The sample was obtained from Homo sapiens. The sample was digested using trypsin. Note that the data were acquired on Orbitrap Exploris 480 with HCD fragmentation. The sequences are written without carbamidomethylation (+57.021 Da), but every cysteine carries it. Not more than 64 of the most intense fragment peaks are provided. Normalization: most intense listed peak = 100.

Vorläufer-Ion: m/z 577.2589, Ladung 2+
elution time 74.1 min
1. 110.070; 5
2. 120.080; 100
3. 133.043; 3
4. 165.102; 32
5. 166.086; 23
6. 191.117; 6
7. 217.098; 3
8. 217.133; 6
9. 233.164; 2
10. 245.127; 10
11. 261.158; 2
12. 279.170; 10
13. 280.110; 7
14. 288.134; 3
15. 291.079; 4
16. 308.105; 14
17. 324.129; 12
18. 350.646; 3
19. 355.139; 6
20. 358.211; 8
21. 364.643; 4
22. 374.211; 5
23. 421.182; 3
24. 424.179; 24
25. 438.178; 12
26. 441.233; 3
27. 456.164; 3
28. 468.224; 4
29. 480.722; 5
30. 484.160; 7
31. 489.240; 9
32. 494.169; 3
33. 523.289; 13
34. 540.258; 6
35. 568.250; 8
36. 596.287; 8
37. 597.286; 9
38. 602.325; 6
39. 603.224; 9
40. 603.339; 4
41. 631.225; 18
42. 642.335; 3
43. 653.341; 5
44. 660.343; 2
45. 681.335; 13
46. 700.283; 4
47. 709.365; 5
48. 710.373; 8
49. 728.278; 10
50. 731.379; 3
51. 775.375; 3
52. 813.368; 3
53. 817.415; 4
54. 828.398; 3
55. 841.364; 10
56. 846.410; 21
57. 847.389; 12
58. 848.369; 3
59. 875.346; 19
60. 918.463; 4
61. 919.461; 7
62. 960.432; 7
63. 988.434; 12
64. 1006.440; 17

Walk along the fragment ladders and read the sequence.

Charge 2+ and m/z 577.2589 put the neutral mass of the precursor at 1152.503 Da.

y ladder from the C-terminus, baseline water + proton = 19.018:
y1 166.086: +147.068 = F
y2 279.170: +113.084 = L/I
y4 523.289: +244.119 = perhaps F + P, or L/I + M (order unknown)
y5 660.343: +137.054 = H
y6 775.375: +115.032 = D
y7 846.410: +71.035 = A
y8 1006.440: +160.030 = C(+57.02)
Mass difference, last y ion to MH+: 147.07 = F

b ladder from the N-terminus, baseline proton = 1.007:
b2 308.105: +307.098 = perhaps C(+57.02) + F (order unknown)
b(n) 494.169: +186.064 = perhaps W, or A + D, or E + G (order unknown)
b(n) 631.225: +137.056 = H
b(n) 728.278: +97.053 = P
b(n) 875.346: +147.068 = F
b(n) 988.434: +113.088 = L/I
What remains between the final b ion and the whole peptide (MH+, less water)? 147.07 = F

For the matched peptide, FCADHPFLF, the calculated mass is 1152.506 Da. The masses do not tell L from I, so that choice is not read from the ladders.

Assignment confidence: confident
Ion assignments:
y1 166.086
y2 279.170
y4 523.289
y5 660.343
y6 775.375
y7 846.410
y8 1006.440
b2 308.105
b4 494.169
b5 631.225
b6 728.278
b6++ 364.643
b7 875.346
b7++ 438.178
b8 988.434
y2-H2O 261.158
y7-H2O 828.398
a2 280.110
a6 700.283
a8 960.432
prec-H2O++ 568.250
int(PF-CO) 217.133
int(PF) 245.127
int(ADH) 324.129
int(PFL) 358.211
int(ADHP) 421.182
int(CADH) 484.160
imm(H) 110.070
imm(F) 120.080
imm(C(cam)) 133.043